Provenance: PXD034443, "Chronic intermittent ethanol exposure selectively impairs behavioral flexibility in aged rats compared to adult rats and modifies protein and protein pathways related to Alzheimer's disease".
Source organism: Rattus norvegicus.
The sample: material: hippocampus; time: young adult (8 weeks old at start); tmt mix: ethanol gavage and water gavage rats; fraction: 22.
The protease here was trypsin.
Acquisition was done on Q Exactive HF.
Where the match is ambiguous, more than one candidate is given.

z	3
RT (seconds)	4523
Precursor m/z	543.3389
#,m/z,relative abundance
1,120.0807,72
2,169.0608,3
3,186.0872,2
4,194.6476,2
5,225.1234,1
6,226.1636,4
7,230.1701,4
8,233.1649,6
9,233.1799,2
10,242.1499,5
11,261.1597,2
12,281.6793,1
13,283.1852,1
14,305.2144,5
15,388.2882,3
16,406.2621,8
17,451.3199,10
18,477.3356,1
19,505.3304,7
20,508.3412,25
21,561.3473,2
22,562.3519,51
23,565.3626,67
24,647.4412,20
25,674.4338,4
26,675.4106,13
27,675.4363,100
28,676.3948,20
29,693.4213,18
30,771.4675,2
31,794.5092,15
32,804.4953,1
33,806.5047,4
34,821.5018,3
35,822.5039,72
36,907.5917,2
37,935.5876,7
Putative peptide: (+304.21)-TVGLFLQGGK(+304.21) (high)
Monoisotopic mass: 1626.9954 Da | Precursor mass error: -0.3 ppm | Share of listed intensity explained: 95% | Bonds covered: 9 of 9 | Source protein: Glycerol-3-phosphate dehydrogenase, mitochondrial (Gpd2, P35571) | Taxon: Rattus norvegicus | Order taken from the database: none
Labelled peaks:
120.0807,imm F
186.0872,internal QG
226.1636,y1++
233.1649,internal LF-CO
242.1499,internal LQ
261.1597,internal LF
283.1852,y3++
305.2144,tag ion
406.2621,b1
451.3199,y1
477.3356,a2
505.3304,b2
508.3412,y2
562.3519,b3
565.3626,y3
647.4412,a4
675.4106,y4-H2O
675.4363,b4
676.3948,y4-NH3
693.4213,y4
794.5092,a5
804.4953,b5-H2O
806.5047,y5
822.5039,b5
907.5917,a6
935.5876,b6